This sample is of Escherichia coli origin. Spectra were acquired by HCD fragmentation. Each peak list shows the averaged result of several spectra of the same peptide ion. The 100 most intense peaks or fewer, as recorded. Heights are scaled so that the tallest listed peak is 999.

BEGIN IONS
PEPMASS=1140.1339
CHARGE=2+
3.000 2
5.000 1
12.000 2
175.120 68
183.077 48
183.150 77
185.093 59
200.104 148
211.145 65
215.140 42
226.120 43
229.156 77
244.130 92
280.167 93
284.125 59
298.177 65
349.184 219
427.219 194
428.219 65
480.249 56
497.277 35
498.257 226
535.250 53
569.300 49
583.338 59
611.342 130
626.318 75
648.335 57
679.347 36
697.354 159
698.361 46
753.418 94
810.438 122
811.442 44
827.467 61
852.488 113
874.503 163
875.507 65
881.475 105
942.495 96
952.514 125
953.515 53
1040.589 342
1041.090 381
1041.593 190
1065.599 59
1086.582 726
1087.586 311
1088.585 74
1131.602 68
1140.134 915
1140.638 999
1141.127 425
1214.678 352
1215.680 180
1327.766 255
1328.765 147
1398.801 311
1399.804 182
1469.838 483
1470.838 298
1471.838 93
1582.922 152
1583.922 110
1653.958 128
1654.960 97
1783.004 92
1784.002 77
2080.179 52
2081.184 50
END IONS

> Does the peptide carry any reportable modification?
No modifications to list.

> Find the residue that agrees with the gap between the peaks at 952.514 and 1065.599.
For a gap of 113.085, the match is leucine or isoleucine (L/I), with residue mass 113.084.

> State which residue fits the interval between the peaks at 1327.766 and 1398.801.
With a residue mass of 71.037, alanine (A) matches the gap of 71.035.

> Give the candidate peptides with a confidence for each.
AQPSLEAIAALKPDLIIADSSR
How sure: very high
Lower-ranked matches: none

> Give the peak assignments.
175.120 y1, 183.077 b2-NH3, 185.093 int(PS), 200.104 b2, 226.120 int(QP), 280.167 int(PSL-H2O), 298.177 int(PSL), 349.184 y3, 427.219 int(PSLE), 428.219 int(PSLE) M+1, 480.249 b5-NH3, 497.277 b5, 498.257 int(PSLEA), 535.250 y5, 611.342 int(PSLEAI), 626.318 b6, 648.335 y6, 679.347 b7-H2O, 697.354 b7, 698.361 b7 M+1, 810.438 b8, 811.442 b8 M+1, 874.503 y8, 875.507 y8 M+1, 881.475 b9, 952.514 b10, 953.515 b10 M+1, 1040.589 y20++, 1041.090 y20++ M+1, 1041.593 y20++ M+2, 1065.599 b11, 1086.582 y10, 1087.586 y10 M+1, 1088.585 y10 M+2, 1140.134 precursor++, 1140.638 precursor++ M+1, 1141.127 precursor++ M+2, 1214.678 y11, 1215.680 y11 M+1, 1327.766 y12, 1328.765 y12 M+1, 1398.801 y13, 1399.804 y13 M+1, 1469.838 y14, 1470.838 y14 M+1, 1471.838 y14 M+2, 1582.922 y15, 1583.922 y15 M+1, 1653.958 y16, 1654.960 y16 M+1, 1783.004 y17, 1784.002 y17 M+1, 2080.179 y20, 2081.184 y20 M+1

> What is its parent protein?
Fe(3+) dicitrate-binding periplasmic protein FecB (fecB, P15028), residues 88 to 109.

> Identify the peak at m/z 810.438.
m/z 810.438 is b8: the first 8 residues (AQPSLEAI), charge 1+.

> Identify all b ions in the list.
b2, b5, b6, b7, b8, b9, b10 and b11.

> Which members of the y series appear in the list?
y1, y3, y5, y6, y8, y10, y11, y12, y13, y14, y15, y16, y17 and y20.